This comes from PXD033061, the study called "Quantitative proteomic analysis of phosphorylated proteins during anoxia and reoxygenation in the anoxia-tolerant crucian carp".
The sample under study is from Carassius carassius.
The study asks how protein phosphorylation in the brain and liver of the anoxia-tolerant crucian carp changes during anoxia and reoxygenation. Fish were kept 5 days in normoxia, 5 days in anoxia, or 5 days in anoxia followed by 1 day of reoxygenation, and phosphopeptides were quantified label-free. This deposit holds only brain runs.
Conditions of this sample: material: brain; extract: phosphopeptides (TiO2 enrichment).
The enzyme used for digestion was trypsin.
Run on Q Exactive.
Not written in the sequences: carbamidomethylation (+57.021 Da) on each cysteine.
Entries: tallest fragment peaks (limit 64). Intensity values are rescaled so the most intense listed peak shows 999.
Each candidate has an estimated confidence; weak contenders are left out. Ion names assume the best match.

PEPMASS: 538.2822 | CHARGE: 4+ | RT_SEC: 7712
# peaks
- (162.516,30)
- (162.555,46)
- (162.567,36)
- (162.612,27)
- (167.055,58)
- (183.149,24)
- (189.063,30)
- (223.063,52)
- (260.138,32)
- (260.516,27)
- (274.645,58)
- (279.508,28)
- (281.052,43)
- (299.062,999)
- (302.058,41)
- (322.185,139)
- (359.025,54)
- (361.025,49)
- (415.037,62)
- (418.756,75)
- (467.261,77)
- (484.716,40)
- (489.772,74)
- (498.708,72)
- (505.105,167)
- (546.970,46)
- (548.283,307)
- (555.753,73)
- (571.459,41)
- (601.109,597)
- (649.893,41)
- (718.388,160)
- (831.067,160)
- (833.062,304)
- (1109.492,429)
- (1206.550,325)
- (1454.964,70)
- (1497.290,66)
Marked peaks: 1109.492 b9, 1206.550 b10, 548.283 y4, 718.388 y6, 322.185 y2, 498.708 b8^2, 274.645 y4^2
Possible peptides: {"DHSLNHEYLPILGLPEFR": "85%"}
Modifications: none
Theoretical neutral mass: 2149.0956 Da
Explained intensity: 30%
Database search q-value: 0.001
Neutral mass: 2149.100 Da
Specificity: one end was not made by the enzyme
Residues the ladder does not order: D1-Y8, G13-L14, P15-E16, F17-R18